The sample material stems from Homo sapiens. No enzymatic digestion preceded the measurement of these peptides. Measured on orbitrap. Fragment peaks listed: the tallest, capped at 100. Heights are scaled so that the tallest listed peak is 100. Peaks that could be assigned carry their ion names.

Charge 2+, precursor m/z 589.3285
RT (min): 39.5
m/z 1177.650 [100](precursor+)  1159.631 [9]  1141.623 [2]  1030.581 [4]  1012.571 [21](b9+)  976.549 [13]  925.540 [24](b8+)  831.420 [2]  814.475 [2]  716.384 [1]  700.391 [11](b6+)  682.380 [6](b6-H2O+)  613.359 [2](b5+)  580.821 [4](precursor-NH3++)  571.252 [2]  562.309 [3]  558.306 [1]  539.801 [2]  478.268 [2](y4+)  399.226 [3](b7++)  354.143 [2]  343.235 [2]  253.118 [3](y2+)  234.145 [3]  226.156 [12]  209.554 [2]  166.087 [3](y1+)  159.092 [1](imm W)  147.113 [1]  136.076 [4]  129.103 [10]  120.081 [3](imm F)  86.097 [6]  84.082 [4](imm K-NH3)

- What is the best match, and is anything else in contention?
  {"KRWAASPKSF": "99%"}

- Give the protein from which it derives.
  Talin-1 (TLN1, Q9Y490), residues 357 to 366 (shared; other genes: 1).